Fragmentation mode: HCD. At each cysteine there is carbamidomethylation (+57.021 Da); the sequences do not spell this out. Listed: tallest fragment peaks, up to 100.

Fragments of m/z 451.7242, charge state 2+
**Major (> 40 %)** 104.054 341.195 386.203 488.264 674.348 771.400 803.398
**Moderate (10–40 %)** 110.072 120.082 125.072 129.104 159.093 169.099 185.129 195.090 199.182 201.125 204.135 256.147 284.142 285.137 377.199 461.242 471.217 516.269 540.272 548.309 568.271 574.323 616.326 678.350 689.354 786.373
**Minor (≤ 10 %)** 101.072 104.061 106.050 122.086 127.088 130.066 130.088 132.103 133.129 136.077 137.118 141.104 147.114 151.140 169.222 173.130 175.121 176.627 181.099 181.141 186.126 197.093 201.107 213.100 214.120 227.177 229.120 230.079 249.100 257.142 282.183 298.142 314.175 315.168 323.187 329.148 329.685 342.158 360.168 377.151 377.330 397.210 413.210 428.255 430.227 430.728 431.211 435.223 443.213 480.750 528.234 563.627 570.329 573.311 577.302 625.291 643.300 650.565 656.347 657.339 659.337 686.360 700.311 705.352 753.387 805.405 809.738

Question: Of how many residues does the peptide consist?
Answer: Residue count: 7.

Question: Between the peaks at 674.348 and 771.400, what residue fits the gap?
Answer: The residue mass of proline (P) is 97.053, which matches the gap of 97.052.

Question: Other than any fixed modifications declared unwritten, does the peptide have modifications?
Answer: No, none to report.

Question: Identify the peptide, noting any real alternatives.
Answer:
1) MPWFHGK [0.99]

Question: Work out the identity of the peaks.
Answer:
104.054 → Imm-M
110.072 → Imm-H
120.082 → Imm-F
129.104 → y1-H2O
130.088 → y1-NH3
147.114 → y1
159.093 → Imm-W
186.126 → y2-H2O
195.090 → internal HG
201.107 → a2
204.135 → y2
256.147 → internal PW-CO
257.142 → internal FH-CO
284.142 → internal PW
285.137 → internal FH
323.187 → y3-H2O
341.195 → y3
342.158 → internal FHG
386.203 → y6++
431.211 → internal PWF
443.213 → parent-NH3++
471.217 → internal WFH
488.264 → y4
568.271 → internal PWFH
625.291 → internal PWFHG
674.348 → y5
771.400 → y6

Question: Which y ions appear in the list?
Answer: y1, y2, y3, y4, y5 and y6.

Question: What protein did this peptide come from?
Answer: Megakaryocyte-associated tyrosine-protein kinase (MATK, P42679), residues 120 to 126; it is shared, with other genes numbering 2.

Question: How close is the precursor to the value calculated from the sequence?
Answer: The deviation from the calculated m/z of 451.7207 is +7.7 ppm.